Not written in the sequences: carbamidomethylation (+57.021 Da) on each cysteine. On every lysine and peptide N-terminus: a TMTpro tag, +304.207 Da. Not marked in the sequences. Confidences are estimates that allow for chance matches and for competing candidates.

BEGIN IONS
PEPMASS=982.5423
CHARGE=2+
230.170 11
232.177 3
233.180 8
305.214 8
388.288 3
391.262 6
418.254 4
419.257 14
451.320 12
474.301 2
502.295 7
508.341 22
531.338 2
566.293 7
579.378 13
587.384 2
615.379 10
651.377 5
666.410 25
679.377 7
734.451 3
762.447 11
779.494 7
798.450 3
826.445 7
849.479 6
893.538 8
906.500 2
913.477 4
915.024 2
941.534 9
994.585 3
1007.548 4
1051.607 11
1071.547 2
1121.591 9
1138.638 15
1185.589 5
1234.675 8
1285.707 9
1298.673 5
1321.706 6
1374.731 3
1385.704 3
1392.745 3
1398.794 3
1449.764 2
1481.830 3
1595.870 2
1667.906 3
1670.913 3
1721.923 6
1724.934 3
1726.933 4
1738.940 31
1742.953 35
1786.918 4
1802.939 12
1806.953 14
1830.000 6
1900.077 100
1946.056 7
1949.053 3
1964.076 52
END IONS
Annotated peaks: 451.32 (y1), 508.34 (y2), 579.38 (y3), 666.41 (y4), 779.49 (y5), 893.54 (y6), 994.59 (y7), 1051.61 (y8), 1138.64 (y9), 1285.71 (y10), 1398.79 (y11), 419.26 (b1), 566.29 (b2), 679.38 (b3), 826.45 (b4), 913.48 (b5), 1071.55 (b7), 1185.59 (b8), 1298.67 (b9), 1385.70 (b10), 1481.83 (y12-CH4SO), 502.30 (b2-CH4SO), 615.38 (b3-CH4SO), 762.45 (b4-CH4SO), 849.48 (b5-CH4SO), 906.50 (b6-CH4SO), 1007.55 (b7-CH4SO), 1121.59 (b8-CH4SO), 1234.68 (b9-CH4SO), 1321.71 (b10-CH4SO), 1392.75 (b11-CH4SO), 1449.76 (b12-CH4SO), 391.26 (a1), 651.38 (a3), 798.45 (a4), 1964.08 (parent), 305.21 (tag ion)
Rank 1: NM[Oxidation]LFSGTNISAGK
Probability: 99%
Modifications: oxidation on M2
Monoisotopic mass: 1963.0694 Da
Error: +0.3 ppm
Bond coverage: 12 of 12
Taxon: Python bivittatus
Order taken from the database: none

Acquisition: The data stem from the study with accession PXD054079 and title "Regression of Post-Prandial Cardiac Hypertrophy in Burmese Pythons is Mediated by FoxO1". Source species: Python bivittatus. Protease for the digest: trypsin. Instrument = Q Exactive HF-X. The software merged each recognised isotope cluster into one peak at charge 1.